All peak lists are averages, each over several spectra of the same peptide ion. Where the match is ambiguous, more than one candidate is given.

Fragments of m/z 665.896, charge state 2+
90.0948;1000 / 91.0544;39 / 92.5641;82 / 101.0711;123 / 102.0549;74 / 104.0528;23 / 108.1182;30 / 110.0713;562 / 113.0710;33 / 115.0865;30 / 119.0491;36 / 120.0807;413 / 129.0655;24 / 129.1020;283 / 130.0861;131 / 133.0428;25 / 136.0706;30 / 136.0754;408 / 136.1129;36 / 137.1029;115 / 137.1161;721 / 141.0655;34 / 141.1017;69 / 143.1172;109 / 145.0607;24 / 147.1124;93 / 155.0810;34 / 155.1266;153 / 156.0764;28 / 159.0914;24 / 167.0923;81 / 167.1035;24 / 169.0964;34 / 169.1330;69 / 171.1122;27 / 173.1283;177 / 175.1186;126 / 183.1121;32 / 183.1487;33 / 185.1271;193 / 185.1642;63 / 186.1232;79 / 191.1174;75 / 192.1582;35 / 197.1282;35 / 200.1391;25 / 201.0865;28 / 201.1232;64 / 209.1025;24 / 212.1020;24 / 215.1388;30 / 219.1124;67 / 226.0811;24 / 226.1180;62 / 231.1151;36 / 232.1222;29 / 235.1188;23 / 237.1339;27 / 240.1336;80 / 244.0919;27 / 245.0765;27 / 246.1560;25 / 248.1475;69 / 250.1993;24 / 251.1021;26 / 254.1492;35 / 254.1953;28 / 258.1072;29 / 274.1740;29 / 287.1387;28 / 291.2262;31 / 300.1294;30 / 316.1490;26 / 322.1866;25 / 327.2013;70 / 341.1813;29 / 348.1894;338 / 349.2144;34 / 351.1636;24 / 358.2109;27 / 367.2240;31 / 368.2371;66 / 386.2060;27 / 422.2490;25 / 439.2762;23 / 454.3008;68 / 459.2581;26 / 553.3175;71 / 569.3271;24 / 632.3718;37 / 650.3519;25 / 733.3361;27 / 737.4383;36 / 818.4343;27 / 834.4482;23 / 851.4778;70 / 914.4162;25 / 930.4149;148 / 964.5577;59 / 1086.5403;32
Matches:
1. K[+8.0142]MVINALNANVK[+8.0142]: strong
Modifications: a heavy SILAC label on K1 and a heavy SILAC label on K12; Matched intensity: 16%; Bonds covered: 8 of 11; From protein: Malate synthase A (aceB, P08997); Residues: 101-112; Organism: Escherichia coli; Order not shown by the fragments: K1-V3, A6-L7
Peak labels:
imm(M)	104.0528
y(1)-H2O	137.1161
y(1)	155.1266
y(2)	254.1953
b(3)-H2O	349.2144
b(3)	367.2240
y(3)	368.2371
y(4)-NH3	422.2490
y(4)	439.2762
y(5)	553.3175
y(7)	737.4383
y(8)-NH3	834.4482
y(8)	851.4778
y(9)	964.5577

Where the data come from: Organism: Escherichia coli. How were the ions fragmented? By HCD.